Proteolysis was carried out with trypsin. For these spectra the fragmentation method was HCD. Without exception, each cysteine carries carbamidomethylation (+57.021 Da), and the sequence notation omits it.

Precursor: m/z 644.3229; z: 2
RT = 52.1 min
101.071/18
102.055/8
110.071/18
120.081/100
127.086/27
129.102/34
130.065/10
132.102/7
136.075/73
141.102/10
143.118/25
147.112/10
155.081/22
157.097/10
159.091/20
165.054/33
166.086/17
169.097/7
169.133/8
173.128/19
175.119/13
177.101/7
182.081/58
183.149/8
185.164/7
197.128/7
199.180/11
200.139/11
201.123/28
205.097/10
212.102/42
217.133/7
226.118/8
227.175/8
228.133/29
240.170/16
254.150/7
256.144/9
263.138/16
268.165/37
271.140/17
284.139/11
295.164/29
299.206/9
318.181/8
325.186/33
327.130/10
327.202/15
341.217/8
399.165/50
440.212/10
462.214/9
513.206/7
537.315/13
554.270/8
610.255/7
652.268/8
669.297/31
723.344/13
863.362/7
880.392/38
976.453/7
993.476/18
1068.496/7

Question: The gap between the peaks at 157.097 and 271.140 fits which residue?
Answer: gap=114.043; residue=asparagine (N); residue mass=114.043

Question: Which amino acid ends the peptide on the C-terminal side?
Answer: Y (tyrosine).

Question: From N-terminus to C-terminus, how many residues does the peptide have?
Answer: It contains 11 residues.

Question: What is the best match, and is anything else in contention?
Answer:
#1 VGNPWDPNILY | secure

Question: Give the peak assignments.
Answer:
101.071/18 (?)
102.055/8 (?)
110.071/18 (?)
120.081/100 (?)
127.086/27 (?)
129.102/34 (a2)
130.065/10 (?)
132.102/7 (?)
136.075/73 (Imm-Y)
141.102/10 (?)
143.118/25 (?)
147.112/10 (?)
155.081/22 (?)
157.097/10 (b2)
159.091/20 (Imm-W)
165.054/33 (?)
166.086/17 (?)
169.097/7 (?)
169.133/8 (?)
173.128/19 (?)
175.119/13 (?)
177.101/7 (?)
182.081/58 (y1)
183.149/8 (?)
185.164/7 (?)
197.128/7 (?)
199.180/11 (?)
200.139/11 (?)
201.123/28 (?)
205.097/10 (?)
212.102/42 (?)
217.133/7 (?)
226.118/8 (?)
227.175/8 (?)
228.133/29 (?)
240.170/16 (?)
254.150/7 (?)
256.144/9 (?)
263.138/16 (?)
268.165/37 (?)
271.140/17 (b3)
284.139/11 (?)
295.164/29 (y2)
299.206/9 (?)
318.181/8 (?)
325.186/33 (internal PNI)
327.130/10 (internal DPN)
327.202/15 (?)
341.217/8 (internal NIL)
399.165/50 (internal PWD)
440.212/10 (internal DPNI)
462.214/9 (?)
513.206/7 (internal NPWD)
537.315/13 (?)
554.270/8 (b5)
610.255/7 (?)
652.268/8 (b6-NH3)
669.297/31 (b6)
723.344/13 (internal PWDPNI)
863.362/7 (b8-NH3)
880.392/38 (b8)
976.453/7 (b9-NH3)
993.476/18 (b9)
1068.496/7 (?)

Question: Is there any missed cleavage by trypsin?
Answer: No site was missed.

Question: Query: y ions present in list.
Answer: y1 and y2.